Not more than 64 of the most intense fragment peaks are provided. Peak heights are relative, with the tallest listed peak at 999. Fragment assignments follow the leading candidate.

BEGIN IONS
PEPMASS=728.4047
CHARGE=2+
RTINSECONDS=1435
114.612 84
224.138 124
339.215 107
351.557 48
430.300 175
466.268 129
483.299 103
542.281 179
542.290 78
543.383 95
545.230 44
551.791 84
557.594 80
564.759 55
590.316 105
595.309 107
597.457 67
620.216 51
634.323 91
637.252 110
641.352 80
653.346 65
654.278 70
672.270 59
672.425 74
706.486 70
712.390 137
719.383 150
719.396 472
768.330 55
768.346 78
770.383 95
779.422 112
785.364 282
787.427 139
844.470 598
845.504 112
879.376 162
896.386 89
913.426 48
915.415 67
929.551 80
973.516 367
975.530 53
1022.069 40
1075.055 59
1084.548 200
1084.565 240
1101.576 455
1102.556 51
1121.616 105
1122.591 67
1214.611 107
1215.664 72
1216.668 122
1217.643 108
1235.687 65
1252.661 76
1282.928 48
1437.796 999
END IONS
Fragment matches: 430.300 (y4); 543.383 (y5 +I); 672.425 (y6 +E); 844.470 (y8 +GD); 973.516 (y9 +E); 1101.576 (y10 +Q); 483.299 (b4); 913.426 (b8); 1252.661 (b11 +ILL); 1084.548 (y10-NH3); 542.290 (y10-H2O²⁺); 224.138 (b2-H2O); 466.268 (b4-NH3); 595.309 (b5-NH3); 896.386 (b8-NH3); 719.396 (prec-H2O²⁺)
Top candidate: QLIQEGDEILLGK
Confidence: 0.99
Modified residues: none | Theoretical neutral mass: 1454.7981 Da | Precursor mass error: -2.2 ppm | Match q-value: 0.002 | Neutral mass: 1454.795 Da | Specificity: one end was not made by the enzyme

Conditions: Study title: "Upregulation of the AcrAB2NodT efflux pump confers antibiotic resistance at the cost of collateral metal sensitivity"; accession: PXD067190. Derived from Caulobacter vibrioides. Proteins were cut into peptides with trypsin. The instrument in this experiment was timsTOF Pro.